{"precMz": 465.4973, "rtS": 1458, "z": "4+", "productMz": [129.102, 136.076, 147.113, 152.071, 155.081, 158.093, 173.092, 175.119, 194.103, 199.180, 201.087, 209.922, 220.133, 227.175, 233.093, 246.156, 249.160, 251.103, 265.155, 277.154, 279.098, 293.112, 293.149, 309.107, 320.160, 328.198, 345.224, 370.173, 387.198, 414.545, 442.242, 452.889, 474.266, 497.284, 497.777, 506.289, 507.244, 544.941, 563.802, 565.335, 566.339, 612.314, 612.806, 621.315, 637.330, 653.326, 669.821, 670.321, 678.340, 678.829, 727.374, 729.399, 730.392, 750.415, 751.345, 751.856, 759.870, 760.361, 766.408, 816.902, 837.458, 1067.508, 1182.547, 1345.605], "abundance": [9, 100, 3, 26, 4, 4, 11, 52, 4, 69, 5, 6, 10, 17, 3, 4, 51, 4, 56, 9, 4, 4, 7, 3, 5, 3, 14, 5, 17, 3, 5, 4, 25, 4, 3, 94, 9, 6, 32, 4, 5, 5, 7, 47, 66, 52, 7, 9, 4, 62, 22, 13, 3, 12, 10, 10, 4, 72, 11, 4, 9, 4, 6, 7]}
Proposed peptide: LLIYDN[+0.9840]DKRPSGVPDR
Match probability: 99%
Also possible: -
Mods: deamidation on N6 | Chemical formula: C81H131N23O27 | Monoisotopic mass: 1857.9585 Da | Error: +0.9 ppm | Matched intensity: 64% | Backbone bonds with an ion: 10 of 15 | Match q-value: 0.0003 | Order not fixed by the main ion series: P10-V13, P14-D15
Assigned peaks: 136.076 imm(Y) | 158.093 y_1-NH3+ | 175.119 y_1+ | 194.103 y_3++ | 199.180 a_2+ | 227.175 b_2+ | 249.160 int IY-CO | 251.103 int YD-CO | 277.154 int IY | 279.098 int YD | 370.173 y_3-NH3+ | 387.198 y_3+ | 414.545 y_11+++ | 442.242 y_8++ | 452.889 y_12+++ | 497.284 y_9-H2O++ | 497.777 y_9-NH3++ | 506.289 y_9++ | 507.244 y_13+++ | 544.941 y_14+++ | 563.802 y_10++ | 612.314 y_6-H2O+ | 612.806 y_11-NH3++ | 621.315 y_11++ | 669.821 y_12-H2O++ | 670.321 y_12-NH3++ | 678.829 y_12++ | 727.374 y_7+ | 760.361 y_13++ | 816.902 y_14++

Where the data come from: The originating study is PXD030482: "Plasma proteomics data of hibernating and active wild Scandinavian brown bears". Taxon: Ursus arctos arctos. Plasma proteomics of wild subadult Scandinavian brown bears sampled during hibernation (winter) and in the active state (summer). Paired winter and summer samples from the same bears allow identification of proteins linked to hibernation physiology. Conditions of this sample: material: blood plasma (EDTA); extract: 50K MWCO filter permeate. Digestion of the proteins employed trypsin. Instrument and fragmentation method: Q Exactive HF, HCD.